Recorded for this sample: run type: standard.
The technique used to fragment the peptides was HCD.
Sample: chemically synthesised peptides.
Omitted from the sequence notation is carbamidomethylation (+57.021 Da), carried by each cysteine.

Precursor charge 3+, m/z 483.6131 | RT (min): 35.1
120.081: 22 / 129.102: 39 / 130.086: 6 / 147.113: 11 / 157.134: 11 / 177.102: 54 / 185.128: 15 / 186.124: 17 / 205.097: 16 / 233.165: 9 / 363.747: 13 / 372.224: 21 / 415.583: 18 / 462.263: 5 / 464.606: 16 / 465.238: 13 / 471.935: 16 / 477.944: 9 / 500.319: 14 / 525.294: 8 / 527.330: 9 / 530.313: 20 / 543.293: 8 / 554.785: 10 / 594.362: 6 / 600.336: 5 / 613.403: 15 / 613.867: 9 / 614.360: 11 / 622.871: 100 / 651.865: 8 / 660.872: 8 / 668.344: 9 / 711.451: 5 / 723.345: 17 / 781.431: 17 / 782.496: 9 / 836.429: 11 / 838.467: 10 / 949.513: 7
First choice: GFGKFGELLKPQK (99%)
Calculated monoisotopic mass: 1447.8187 Da; Order taken from the database: F5-E7, P11-Q12
Fragment ions: {"147.113": "y1", "372.224": "y3", "500.319": "y4", "613.403": "y5", "363.747": "y6++", "530.313": "y9++", "594.362": "y10++", "622.871": "y11++", "415.583": "y11+++", "464.606": "y12+++", "205.097": "b2", "723.345": "b7", "836.429": "b8", "949.513": "b9", "651.865": "b12++", "129.102": "y1-H2O", "130.086": "y1-NH3", "613.867": "y11-H2O++", "614.360": "y11-NH3++", "177.102": "a2", "186.124": "int(GK)", "120.081": "imm F"}